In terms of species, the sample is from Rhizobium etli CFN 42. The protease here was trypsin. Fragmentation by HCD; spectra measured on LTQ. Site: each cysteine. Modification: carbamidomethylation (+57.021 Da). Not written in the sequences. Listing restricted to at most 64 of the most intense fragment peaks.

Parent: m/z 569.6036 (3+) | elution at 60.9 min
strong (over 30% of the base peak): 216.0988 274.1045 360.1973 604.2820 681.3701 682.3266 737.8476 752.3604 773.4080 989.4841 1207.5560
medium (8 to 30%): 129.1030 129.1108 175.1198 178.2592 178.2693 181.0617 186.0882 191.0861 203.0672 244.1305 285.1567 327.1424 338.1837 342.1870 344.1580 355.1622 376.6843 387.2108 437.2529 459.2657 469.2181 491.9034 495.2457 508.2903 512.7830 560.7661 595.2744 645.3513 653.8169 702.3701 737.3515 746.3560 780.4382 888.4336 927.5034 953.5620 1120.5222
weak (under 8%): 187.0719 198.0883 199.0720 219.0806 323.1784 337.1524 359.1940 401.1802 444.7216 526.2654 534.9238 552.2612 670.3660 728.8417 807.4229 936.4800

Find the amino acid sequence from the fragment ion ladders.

The precursor ion (m/z 569.6036, charge 3+) has a neutral mass of 1705.789 Da.

y fragments, read from the C-terminus, starting with one water and one proton (19.018):
y1 175.1198: +156.1020 = R
y2 338.1837: +163.0639 = Y
y3 437.2529: +99.0692 = V
y4 508.2903: +71.0374 = A
y5 645.3513: +137.0610 = H
y6 702.3701: +57.0188 = G
y7 773.4080: +71.0379 = A
y8 888.4336: +115.0256 = D
y9 989.4841: +101.0505 = T
y10 1120.5222: +131.0381 = M
y11 1207.5560: +87.0338 = S
Remaining mass between the last y ion and MH+: 499.24 = an unread stretch

Stepping through the b ions from the N-terminus, beginning from a proton (1.007):
b2 216.0988: +215.0915 = possibly N + T, or Q + S (order not shown)
b3 344.1580: +128.0592 = Q
b4 401.1802: +57.0222 = G

From b 401.1802, y 1207.5560 and the neutral mass: 99.07 = V

Partial sequence: (215.0915 Da)QGVSMTDAGHAVYR.

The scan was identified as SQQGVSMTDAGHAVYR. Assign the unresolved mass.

The gap of 215.0915 is SQ, calculated 215.091.
The whole peptide comes to 1705.784 Da, against 1705.789 measured.

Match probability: 99%
Annotated peaks: 216.10 [b_2]; 604.28 [y_11++]; 989.48 [y_9]; 737.85 [y_14-NH3++]; 1207.56 [y_11]; 682.33 [y_13++]; 773.41 [y_7]; 702.37 [y_6]; 888.43 [y_8]; 737.35 [y_14-H2O++]; 495.25 [y_9++]; 175.12 [y_1]; 508.29 [y_4]; 560.77 [y_10++]; 1120.52 [y_10]; 338.18 [y_2]; 645.35 [y_5]; 285.16 [internal-QGV]; 191.09 [internal-SM-CO]; 437.25 [y_3]; 595.27 [y_11-H2O++]; 387.21 [y_7++]; 244.13 [internal-GVS]; 746.36 [y_14++]; 186.09 [internal-QG]; 653.82 [y_12++]; 344.16 [b_3]; 199.07 [b_2-NH3]; 444.72 [y_8++]; 187.07 [internal-DA]; 401.18 [b_4]; 323.18 [y_5++]; 219.08 [internal-SM]; 198.09 [b_2-H2O]
Likely interfering peptide: SDALPESYTR, charge 2, m/z 569.77; its peaks: 203.07 [b_2]; 274.10 [b_3]; 526.27 [y_4]; 752.36 [y_6]; 936.48 [y_8]